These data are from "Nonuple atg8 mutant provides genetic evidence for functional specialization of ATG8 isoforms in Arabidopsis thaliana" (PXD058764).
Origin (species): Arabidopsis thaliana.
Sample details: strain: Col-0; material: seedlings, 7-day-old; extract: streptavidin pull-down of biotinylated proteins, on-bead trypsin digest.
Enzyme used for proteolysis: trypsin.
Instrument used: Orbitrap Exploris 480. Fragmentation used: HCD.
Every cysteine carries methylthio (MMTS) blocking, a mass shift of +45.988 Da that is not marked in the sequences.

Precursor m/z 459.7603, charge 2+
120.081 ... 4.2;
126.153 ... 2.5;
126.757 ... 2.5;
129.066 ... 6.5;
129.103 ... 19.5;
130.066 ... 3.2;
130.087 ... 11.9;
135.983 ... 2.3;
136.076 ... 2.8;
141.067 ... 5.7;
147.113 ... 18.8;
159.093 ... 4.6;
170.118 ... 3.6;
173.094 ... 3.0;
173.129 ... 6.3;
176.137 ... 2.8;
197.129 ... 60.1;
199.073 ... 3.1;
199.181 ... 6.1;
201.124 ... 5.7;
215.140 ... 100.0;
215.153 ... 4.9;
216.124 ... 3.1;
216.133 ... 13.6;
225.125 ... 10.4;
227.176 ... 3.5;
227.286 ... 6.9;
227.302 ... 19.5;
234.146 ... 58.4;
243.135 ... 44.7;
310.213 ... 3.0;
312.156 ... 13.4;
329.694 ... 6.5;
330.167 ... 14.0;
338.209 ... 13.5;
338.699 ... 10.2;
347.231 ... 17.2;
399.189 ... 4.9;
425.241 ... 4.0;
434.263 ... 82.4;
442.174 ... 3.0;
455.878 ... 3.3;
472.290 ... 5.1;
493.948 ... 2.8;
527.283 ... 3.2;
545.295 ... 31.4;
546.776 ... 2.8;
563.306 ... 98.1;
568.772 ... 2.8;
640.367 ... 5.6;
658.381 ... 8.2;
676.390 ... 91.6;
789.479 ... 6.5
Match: ELLESLSK
Assignment confidence: almost certain
Molecular formula: C40H71N9O15
Error: -1.0 ppm
Intensity explained: 79%
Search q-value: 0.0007
Measured neutral mass: 917.506 Da
Peaks accounted for: a2 = 215.140, y5 = 563.306, y6 = 676.390, y4 = 434.263, y2 = 234.146, b2 = 243.135, y5-H2O = 545.295, y1-H2O = 129.103, y1 = 147.113, y3 = 347.231, int(LES) = 330.167, y2-H2O = 216.133, b3-H2O = 338.209, int(LES-H2O) = 312.156, y1-NH3 = 130.087, b2-H2O = 225.125, y6^2 = 338.699, y6-H2O = 658.381, y7 = 789.479, y6-H2O^2 = 329.694, int(SL-CO) = 173.129, int(LL-CO) = 199.181, int(SL) = 201.124, int(LL) = 227.176